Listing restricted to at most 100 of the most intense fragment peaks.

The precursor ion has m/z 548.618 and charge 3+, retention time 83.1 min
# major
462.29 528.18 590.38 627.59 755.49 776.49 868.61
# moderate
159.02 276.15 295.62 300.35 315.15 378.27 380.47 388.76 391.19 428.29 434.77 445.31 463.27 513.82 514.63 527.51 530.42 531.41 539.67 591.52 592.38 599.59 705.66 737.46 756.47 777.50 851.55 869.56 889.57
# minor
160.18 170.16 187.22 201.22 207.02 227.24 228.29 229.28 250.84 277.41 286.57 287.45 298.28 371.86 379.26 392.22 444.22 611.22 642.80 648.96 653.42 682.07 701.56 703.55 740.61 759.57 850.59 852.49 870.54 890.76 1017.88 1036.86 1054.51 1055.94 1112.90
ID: TPTDLVQLWQADTR, 99%
Elemental formula: C72H114N20O24 | Theoretical neutral mass: 1642.8315 Da | Explained intensity: 74% | Bonds covered: 7 of 13 | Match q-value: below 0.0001 | Residues the ladder does not order: T1-T3, D4-Q7, T13-R14
Peak identities: 276.15 [y2], 391.19 [y3], 462.29 [y4], 590.38 [y5], 776.49 [y6], 388.76 [y6^2+], 889.57 [y7], 300.35 [b3], 755.49 [b7], 378.27 [b7^2+], 868.61 [b8], 434.77 [b8^2+], 1054.51 [b9], 444.22 [y4-H2O], 759.57 [y6-NH3], 737.46 [b7-H2O], 850.59 [b8-H2O], 445.31 [y7^2+ or y4-NH3], 528.18 [b9^2+ or b5], 627.59 [b11^2+ or b6], 159.02 [imm. W], 392.22 [y3 iso1], 463.27 [y4 iso1], 591.52 [y5 iso1], 756.47 [b7 iso1], 777.50 [y6 iso1], 869.56 [b8 iso1], 890.76 [y7 iso1]

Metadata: Protease used: trypsin. MS2 resolution: low (0.5 m/z tolerance).